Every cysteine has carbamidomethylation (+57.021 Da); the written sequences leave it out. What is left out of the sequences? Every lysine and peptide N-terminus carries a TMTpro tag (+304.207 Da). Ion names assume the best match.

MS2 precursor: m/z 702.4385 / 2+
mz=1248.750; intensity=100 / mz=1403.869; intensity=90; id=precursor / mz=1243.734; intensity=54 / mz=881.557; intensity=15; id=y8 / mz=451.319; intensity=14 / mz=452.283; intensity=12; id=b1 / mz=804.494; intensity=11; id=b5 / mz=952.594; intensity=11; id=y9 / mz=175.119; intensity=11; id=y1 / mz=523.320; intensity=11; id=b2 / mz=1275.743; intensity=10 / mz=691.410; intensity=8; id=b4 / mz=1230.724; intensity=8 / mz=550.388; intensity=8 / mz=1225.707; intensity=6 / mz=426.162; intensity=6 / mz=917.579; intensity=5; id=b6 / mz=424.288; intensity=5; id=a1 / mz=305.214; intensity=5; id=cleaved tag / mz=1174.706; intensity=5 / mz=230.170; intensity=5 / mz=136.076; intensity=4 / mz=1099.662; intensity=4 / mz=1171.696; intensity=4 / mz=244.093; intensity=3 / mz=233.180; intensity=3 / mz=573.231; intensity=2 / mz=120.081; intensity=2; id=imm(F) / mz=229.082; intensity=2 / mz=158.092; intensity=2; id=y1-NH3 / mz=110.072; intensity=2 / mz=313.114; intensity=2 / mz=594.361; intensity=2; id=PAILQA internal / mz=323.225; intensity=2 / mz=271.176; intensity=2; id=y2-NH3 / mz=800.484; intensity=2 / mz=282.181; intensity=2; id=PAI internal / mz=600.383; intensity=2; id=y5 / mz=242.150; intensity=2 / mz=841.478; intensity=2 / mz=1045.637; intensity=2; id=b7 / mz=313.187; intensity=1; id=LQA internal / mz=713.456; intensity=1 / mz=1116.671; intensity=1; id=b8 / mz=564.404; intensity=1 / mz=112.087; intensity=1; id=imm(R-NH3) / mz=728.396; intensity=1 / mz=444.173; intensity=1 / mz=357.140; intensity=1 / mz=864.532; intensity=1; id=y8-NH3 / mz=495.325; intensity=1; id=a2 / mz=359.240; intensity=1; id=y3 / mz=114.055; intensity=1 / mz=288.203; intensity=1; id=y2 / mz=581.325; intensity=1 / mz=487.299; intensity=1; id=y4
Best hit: FAPAILQALR
Match confidence: 0.99
Formula: C60[13C]7H111N15[15N]2O15; Theoretical neutral mass: 1402.8621 Da; Precursor mass error: +0.2 ppm; Backbone bonds with an ion: 8 of 9; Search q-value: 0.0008; From protein: Threonine synthase-like 1 (THNSL1, A0A9F2QYG4); Protein positions: 661-670; Organism: Python bivittatus; Observed mass: 1402.862 Da

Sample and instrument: Origin (species): Python bivittatus. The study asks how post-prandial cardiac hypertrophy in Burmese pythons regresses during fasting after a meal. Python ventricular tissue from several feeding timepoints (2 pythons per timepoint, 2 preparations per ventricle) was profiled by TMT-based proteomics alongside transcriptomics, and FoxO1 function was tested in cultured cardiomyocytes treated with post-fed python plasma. The sample: material: heart ventricle tissue; mixed: pooled feeding timepoints (TMT multiplex). The peptides result from digestion with trypsin. MS instrument: Q Exactive HF-X. Peaks come from MaxQuant's processed lists, in which most multiply charged fragments are given as 1+.